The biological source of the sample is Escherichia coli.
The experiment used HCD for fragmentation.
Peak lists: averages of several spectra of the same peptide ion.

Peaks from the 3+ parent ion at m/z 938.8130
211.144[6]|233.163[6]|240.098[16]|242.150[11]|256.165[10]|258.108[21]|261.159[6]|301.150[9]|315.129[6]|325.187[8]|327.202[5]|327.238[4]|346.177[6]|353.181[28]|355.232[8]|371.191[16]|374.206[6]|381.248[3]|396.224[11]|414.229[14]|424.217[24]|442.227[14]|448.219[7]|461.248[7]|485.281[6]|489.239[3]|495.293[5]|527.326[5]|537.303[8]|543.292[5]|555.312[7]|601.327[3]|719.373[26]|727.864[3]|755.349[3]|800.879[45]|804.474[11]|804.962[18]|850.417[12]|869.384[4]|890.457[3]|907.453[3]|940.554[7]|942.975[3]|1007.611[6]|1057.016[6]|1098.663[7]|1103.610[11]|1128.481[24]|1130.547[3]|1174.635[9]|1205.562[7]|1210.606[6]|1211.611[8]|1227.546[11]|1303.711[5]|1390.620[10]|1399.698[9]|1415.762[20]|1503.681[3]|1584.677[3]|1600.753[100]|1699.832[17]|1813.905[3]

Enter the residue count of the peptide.
26 amino acid residues.

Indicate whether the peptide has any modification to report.
No modifications to list.

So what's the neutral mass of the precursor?
2813.417 Da, where the mass equals 3 times (m/z − 1.00728).

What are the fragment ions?
211.144,int(PL)
233.163,int(LF-CO)
240.098,b2-H2O
242.150,int(QL)
256.165,int(AAI)
258.108,b2
261.159,int(LF)
301.150,int(SAAA)
315.129,int(QAD)
327.202,int(AAAI)
353.181,b3-H2O
355.232,int(AAIV)
371.191,b3
374.206,int(PLY)
381.248,int(AIVP)
414.229,a4
424.217,b4-H2O
442.227,b4
489.239,y4
537.303,b5-H2O
555.312,b5
755.349,y6
800.879,y14++
850.417,y15++
869.384,y7
1057.016,y20++
1128.481,y10
1130.547,y21++
1227.546,y11
1390.620,y12
1503.681,y13
1600.753,y14
1699.832,y15

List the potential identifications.
EQLALFSAAAIVPLYVGMANHEQADR
How sure: 99%

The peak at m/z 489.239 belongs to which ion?
The peak at m/z 489.239 belongs to y4, i.e. the last 4 residues (QADR), charge 1+.

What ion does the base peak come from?
Identity of m/z 1600.753: y14 - the last 14 residues (PLYVGMANHEQADR), charge 1+.

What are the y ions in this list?
y4, y6, y7, y10, y11, y12, y13, y14, y15, y20 and y21.